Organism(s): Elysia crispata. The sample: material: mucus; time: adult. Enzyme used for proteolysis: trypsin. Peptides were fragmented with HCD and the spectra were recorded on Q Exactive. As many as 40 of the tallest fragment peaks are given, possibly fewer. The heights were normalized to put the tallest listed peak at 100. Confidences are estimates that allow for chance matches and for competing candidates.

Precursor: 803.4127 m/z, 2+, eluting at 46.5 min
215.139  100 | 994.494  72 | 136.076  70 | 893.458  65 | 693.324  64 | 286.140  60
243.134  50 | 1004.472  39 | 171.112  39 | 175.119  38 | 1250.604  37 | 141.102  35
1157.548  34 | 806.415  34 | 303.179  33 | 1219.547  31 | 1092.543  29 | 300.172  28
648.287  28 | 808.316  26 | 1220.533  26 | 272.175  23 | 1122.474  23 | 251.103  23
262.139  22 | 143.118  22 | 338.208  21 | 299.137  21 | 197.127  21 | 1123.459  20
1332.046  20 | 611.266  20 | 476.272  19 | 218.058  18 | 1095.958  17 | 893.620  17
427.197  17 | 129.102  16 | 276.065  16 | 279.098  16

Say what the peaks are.
a2 at 215.139; y6 at 693.324; b2 at 243.134; y9-NH3 at 1004.472; y12 at 1250.604; y7 at 806.415; y10 at 1092.543; y2 at 262.139; b3-H2O at 338.208; y4 at 476.272; y1-H2O at 129.102

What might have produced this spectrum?
EILGTAQSIGC[Carbamidomethyl]TIDK - high

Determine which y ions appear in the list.
y2, y4, y6, y7, y10 and y12.

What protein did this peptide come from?
Large ribosomal subunit protein uL11 (RRG08_015350, A0AAE1A8L4), residues 131 to 145.

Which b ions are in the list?
b2.